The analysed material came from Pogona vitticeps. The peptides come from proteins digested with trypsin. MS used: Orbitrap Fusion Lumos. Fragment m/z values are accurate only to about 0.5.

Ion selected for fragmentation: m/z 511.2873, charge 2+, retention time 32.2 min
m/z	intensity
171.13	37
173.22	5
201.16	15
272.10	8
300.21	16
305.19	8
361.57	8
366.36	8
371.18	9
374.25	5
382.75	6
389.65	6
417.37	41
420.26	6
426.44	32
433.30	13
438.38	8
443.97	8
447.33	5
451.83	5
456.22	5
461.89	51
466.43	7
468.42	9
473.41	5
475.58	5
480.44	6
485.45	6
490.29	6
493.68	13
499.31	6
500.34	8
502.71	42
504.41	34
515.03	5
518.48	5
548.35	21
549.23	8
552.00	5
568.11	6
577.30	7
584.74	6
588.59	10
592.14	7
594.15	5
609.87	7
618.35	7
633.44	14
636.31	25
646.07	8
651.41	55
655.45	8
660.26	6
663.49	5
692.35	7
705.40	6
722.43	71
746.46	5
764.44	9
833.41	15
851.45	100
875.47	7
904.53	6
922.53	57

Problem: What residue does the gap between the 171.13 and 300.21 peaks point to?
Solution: The observed gap, 129.08, agrees with the residue mass of glutamate (E), 129.04.

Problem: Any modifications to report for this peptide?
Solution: No.

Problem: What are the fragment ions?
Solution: {"b2": 171.13, "a3": 272.10, "b3": 300.21, "y3": 305.19, "b4": 371.18, "y8^2": 426.44, "y4": 433.30, "y9^2": 461.89, "a5": 490.29, "b5-18": 500.34, "precursor-18^2": 502.71, "y5": 504.41, "y6-18": 633.44, "y6": 651.41, "y7-17": 705.40, "y7": 722.43, "y8-18": 833.41, "y8": 851.45, "b9": 875.47, "y9-18": 904.53, "y9": 922.53}

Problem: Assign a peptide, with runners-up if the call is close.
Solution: VAEAFAKTGK
ID confidence: secure
Alternatives: n/a

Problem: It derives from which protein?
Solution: Glycerol-3-phosphate dehydrogenase [NAD(+)] (GPD1, A0A6J0SY60), residues 273 to 282.

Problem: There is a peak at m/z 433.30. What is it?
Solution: At m/z 433.30 the ion is y4, which denotes the last 4 residues (KTGK), charge 1+.